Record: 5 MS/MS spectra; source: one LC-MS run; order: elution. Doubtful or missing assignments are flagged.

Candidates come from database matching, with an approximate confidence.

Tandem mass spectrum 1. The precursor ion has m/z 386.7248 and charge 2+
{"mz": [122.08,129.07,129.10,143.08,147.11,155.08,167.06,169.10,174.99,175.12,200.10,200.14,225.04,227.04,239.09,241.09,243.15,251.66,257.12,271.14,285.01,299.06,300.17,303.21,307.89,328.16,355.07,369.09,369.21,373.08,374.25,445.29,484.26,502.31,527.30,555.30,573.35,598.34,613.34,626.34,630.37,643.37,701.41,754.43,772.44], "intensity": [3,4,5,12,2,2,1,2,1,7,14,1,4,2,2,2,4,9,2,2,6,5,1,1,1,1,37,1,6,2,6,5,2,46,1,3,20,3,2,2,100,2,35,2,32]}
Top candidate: AAGAGAAKR [99%]
Peak identities:
| m/z | ion |
|---|---|
| 630.37 | y7 |
| 502.31 | y5 |
| 701.41 | y8 |
| 772.44 | p |
| 573.35 | y6 |
| 200.10 | b3 |
| 143.08 | b2 |
| 251.66 | y5++ |
| 175.12 | y1 |
| 374.25 | y3 |
| 445.29 | y4 |
| 243.15 | y5-NH3++ |
| 129.07 | int. AG |
| 613.34 | y7-NH3 |
| 271.14 | b4 |
| 257.12 | int. AGAG |
| 328.16 | b5 |
| 303.21 | y2 |
| 300.17 | a5 |
| 200.14 | int. AK |

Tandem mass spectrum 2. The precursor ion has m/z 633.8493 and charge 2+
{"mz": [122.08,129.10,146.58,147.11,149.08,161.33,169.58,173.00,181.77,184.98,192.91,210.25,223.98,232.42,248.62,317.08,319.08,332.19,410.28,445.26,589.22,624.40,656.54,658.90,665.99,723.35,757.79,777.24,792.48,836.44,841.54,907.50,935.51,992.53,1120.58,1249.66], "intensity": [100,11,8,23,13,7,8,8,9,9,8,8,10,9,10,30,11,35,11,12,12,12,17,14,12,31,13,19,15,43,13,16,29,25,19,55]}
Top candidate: RGNSGPPGIVGQK [90%]
Peak identities:
| m/z | ion |
|---|---|
| 836.44 | b9 |
| 332.19 | y3 |
| 723.35 | b8 |
| 935.51 | b10 |
| 992.53 | b11 |
| 147.11 | y1 |
| 1120.58 | b12 |
| 907.50 | a10 |
| 129.10 | y1-H2O |

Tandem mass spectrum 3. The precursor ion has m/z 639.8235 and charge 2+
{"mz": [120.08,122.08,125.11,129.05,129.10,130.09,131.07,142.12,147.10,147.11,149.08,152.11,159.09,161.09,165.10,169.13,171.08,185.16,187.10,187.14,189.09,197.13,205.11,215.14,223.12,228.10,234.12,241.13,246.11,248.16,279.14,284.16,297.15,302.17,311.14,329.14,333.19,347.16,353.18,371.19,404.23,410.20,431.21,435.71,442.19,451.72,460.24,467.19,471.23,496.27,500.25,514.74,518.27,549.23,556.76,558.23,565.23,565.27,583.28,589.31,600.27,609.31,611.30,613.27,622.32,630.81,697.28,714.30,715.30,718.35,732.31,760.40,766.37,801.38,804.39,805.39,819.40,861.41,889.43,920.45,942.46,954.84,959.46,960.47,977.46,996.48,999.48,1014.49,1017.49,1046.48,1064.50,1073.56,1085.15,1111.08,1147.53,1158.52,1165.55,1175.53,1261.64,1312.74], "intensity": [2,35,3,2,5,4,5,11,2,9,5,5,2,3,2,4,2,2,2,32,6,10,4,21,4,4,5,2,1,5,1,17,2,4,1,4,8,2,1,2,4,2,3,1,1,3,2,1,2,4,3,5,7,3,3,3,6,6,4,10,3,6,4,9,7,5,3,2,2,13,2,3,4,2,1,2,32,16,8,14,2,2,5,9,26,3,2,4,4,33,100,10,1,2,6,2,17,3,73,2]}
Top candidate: LTSRSSQESQR [80%]; else LTSSRSQESQR [5%]
The peaks leave doubt about the order of one residue pair.
Peak identities (first sequence):
| m/z | ion |
|---|---|
| 1064.50 | y9 |
| 1046.48 | y9-H2O |
| 187.14 | a2 |
| 977.46 | y8 |
| 215.14 | b2 |
| 284.16 | b3-H2O |
| 1165.55 | y10 |
| 197.13 | b2-H2O |
| 889.43 | b8 |
| 1147.53 | y10-H2O |
| 959.46 | y8-H2O |
| 630.81 | p-H2O++ |
| 302.17 | b3 |
| 583.28 | y10++ |
| 760.40 | b7 |

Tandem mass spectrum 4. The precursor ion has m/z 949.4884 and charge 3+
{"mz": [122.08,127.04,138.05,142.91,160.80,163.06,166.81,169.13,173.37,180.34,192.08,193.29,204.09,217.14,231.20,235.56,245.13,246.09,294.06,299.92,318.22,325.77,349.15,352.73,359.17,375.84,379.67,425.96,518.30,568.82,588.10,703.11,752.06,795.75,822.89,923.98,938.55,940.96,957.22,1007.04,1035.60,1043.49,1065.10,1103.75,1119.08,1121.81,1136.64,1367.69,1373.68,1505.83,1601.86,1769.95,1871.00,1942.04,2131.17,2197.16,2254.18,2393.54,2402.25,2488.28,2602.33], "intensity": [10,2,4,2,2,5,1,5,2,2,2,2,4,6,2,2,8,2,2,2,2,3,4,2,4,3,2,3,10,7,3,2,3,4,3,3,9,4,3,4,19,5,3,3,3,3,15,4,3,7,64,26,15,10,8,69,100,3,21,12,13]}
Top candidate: IMNSFGPSAATPAPPGVDTPPPSRPEKK [90%]
Peak identities:
| m/z | ion |
|---|---|
| 2254.18 | y23 |
| 2197.16 | y22 |
| 1601.86 | y15 |
| 1769.95 | y17 |
| 1035.60 | y9 |
| 1871.00 | y18 |
| 1136.64 | y10 |
| 2602.33 | y26 |
| 2488.28 | y25 |
| 518.30 | y9++ |
| 1942.04 | y19 |
| 938.55 | y8 |
| 245.13 | b2 |
| 568.82 | y10++ |
| 217.14 | a2 |
| 359.17 | b3 |
| 1007.04 | y20++ |
| 349.15 | int. NSF |
| 1119.08 | y23-NH3++ |
| 246.09 | int. MN |

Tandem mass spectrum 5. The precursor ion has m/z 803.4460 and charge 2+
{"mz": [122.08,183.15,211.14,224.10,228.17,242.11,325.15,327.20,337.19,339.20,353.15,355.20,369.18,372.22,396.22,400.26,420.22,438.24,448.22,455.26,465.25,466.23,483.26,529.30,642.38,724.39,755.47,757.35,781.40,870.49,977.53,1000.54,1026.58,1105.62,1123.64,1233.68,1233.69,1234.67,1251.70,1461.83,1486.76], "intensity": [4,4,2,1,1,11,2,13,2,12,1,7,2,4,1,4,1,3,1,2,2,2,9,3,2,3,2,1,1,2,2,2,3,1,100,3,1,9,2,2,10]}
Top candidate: TRPHLASSQKQPQK [60%]
Peak identities:
| m/z | ion |
|---|---|
| 1234.67 | b11 |
| 483.26 | y4-NH3 |
| 355.20 | y3-NH3 |
| 372.22 | y3 |
| 1233.68 | y11-H2O |
| 1251.70 | y11 |

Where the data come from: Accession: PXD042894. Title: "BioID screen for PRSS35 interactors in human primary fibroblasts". Taxonomy: Homo sapiens. The study asks which proteins lie close to the serine protease PRSS35, which is involved in the response to hyperosmotic stress, in human primary fibroblasts. Fibroblasts carrying a doxycycline-inducible PRSS35-BirA-HA construct were treated with doxycycline or vehicle plus biotin, and biotinylated proteins were pulled down with streptavidin (BioID), in triplicate. Sample conditions: strain: primary fibroblasts; material: cells; genotype: doxycycline-inducible PRSS35-BirA-HA; treatment: doxycycline + biotin; dose: 20 ng/ml doxycycline, 50 uM biotin; time: 16 h pre-treatment then 24 h with biotin; extract: streptavidin pull-down of biotinylated proteins. Digestion was done with trypsin. Instrument used: Q Exactive HF.